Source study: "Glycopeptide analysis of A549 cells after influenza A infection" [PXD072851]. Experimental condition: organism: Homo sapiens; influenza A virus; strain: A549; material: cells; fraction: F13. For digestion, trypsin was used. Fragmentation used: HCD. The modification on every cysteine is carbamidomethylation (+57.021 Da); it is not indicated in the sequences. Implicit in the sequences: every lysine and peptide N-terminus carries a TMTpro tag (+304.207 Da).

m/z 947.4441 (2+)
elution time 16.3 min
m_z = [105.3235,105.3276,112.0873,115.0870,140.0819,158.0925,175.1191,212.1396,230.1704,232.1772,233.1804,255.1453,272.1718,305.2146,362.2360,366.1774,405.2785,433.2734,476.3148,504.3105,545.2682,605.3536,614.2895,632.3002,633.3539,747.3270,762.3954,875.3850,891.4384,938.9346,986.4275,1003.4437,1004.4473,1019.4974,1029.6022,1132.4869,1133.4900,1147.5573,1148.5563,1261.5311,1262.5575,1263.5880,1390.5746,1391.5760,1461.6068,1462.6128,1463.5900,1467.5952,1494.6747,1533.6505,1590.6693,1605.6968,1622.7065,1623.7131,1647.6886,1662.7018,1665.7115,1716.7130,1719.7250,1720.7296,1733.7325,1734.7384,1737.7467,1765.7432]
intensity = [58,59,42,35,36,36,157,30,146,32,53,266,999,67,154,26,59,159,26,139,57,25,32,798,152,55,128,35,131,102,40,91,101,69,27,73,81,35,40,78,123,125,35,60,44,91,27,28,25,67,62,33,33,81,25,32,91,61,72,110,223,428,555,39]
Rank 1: GAAEEEQQDSGSEPR
Certainty: almost certain, 99%
Modifications: only the fixed ones | Elemental formula: C69[13C]7H121N21[15N]2O33 | Error: +3.4 ppm | Bond coverage: 12 of 14 | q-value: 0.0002 | Source protein: Probable ATP-dependent RNA helicase DDX41 (DDX41, Q9UJV9) | Taxon: Homo sapiens | Stretches of unproven order: G11-E13
Peaks accounted for: 272.1718: y2 | 632.3002: y6 | 255.1453: y2-NH3 | 433.2734: b2 | 175.1191: y1 | 362.2360: b1 | 633.3539: b4 | 504.3105: b3 | 891.4384: b6 | 762.3954: b5 | 938.9346: p-NH3²⁺ | 1004.4473: y9+i | 1003.4437: y9 | 1133.4900: y10+i | 1261.5311: y11 | 1132.4869: y10 | 1019.4974: b7 | 305.2146: cleaved tag | 405.2785: a2 | 545.2682: y5 | 747.3270: y7 | 1461.6068: y13 | 112.0873: Imm-R-NH3 | 1148.5563: b8+i | 158.0925: y1-NH3 | 875.3850: y8 | 1390.5746: y12 | 1147.5573: b8 | 1605.6968: b13-NH3 | 1622.7065: b13 | 614.2895: y6-H2O | 476.3148: a3 | 605.3536: a4